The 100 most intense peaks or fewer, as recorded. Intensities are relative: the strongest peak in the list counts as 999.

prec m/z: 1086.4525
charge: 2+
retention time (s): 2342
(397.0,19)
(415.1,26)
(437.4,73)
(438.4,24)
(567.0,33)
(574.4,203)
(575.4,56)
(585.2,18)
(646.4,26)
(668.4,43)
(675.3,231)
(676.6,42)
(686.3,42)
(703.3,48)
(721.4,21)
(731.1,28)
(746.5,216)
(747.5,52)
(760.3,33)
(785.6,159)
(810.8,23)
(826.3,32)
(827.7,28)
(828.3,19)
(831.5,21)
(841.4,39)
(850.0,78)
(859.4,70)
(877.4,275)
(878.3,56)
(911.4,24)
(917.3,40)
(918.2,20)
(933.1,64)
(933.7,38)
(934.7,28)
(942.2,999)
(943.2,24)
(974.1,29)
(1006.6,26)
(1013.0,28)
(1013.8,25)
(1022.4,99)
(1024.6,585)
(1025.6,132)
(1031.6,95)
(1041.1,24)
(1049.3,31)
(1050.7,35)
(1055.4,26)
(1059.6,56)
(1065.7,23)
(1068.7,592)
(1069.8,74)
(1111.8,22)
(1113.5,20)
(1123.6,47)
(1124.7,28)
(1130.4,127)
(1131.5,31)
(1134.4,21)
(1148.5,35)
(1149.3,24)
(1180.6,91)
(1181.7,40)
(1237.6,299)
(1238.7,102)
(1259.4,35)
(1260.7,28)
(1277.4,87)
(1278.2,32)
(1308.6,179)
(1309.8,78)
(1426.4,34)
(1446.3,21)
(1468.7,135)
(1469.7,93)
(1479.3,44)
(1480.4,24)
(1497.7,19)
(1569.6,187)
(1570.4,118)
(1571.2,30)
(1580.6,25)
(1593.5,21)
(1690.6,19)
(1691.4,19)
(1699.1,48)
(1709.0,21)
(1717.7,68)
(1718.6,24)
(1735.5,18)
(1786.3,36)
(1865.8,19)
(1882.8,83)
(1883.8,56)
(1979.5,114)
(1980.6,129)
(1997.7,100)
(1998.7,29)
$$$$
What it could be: {"EC(cam)PSETC(cam)AGGVFMATHFDR": 0.99}
Modifications: carbamidomethylation on C2 and carbamidomethylation on C7
Precursor error: +1.6 ppm
Interpreted peaks:
437.4  y3
438.4  y3 iso1
574.4  y4
575.4  y4 iso1
585.2  b5-H2O
675.3  y5
686.3  b6-H2O
746.5  y6
747.5  y6 iso1
785.6  y14^2
850.0  y15^2
859.4  y7-H2O
877.4  y7
878.3  y7 iso1
917.3  b8-H2O
918.2  b8-H2O iso1
942.2  y17^2 or b17^2
1006.6  y8-H2O
1022.4  y18^2
1024.6  y8
1025.6  y8 iso1
1049.3  b10
1123.6  y9
1124.7  y9 iso1
1130.4  b11-H2O
1131.5  b11-H2O iso1
1148.5  b11
1149.3  b11 iso1
1180.6  y10
1181.7  y10 iso1
1237.6  y11
1238.7  y11 iso1
1277.4  b12-H2O
1308.6  y12
1309.8  y12 iso1
1426.4  b13
1468.7  y13
1469.7  y13 iso1
1497.7  b14
1569.6  y14
1570.4  y14 iso1
1580.6  b15-H2O
1717.7  b16-H2O
1718.6  b16-H2O iso1
1882.8  y17 or b17
1997.7  b18
1998.7  b18 iso1

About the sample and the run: For digestion, trypsin was used. Fragmentation method: CID. Fragment masses are of low resolution, good to about 0.5 m/z.